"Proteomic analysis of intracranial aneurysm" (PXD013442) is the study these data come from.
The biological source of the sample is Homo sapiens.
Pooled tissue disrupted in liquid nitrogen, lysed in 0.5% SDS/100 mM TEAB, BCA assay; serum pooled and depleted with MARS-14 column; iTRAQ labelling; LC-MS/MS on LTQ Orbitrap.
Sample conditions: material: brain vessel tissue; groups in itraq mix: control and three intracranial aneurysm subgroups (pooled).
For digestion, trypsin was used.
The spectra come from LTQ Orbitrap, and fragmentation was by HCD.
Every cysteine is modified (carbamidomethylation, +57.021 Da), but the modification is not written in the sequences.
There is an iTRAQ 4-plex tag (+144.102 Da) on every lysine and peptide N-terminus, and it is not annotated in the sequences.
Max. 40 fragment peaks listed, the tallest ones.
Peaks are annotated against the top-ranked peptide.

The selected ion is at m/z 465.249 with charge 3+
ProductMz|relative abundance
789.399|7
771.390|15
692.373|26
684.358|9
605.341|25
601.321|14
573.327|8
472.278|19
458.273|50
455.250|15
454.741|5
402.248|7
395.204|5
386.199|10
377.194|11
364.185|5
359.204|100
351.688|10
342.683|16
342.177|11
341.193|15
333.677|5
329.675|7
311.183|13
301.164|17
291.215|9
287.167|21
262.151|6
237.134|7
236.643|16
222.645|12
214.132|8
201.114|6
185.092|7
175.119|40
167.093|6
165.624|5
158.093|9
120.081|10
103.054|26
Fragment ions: y3 at 359.204, y4 at 458.273, y1 at 175.119, y6 at 692.373, y5 at 605.341, b3 at 472.278, b4 2+ at 301.164, b3 2+ at 236.643, b5-H2O 2+ at 342.683, b6-H2O at 771.390, y3-H2O at 341.193, b3-NH3 at 455.250, b4 at 601.321, y3-NH3 at 342.177, b6-H2O 2+ at 386.199, b5 2+ at 351.688, imm(F) at 120.081, y1-NH3 at 158.093, b5-H2O at 684.358, a4 at 573.327, int(PS) at 185.092, b6 at 789.399, y2 at 262.151, b6 2+ at 395.204
Peptide: RGNETSFVPSR, high
Elemental formula: C56[13C]3H96N19[15N]O19
Monoisotopic mass: 1392.7232 Da
Bonds covered: 8 of 10
Organism: Homo sapiens
Neutral mass: 1392.725 Da
Order not shown by the fragments: R1-N3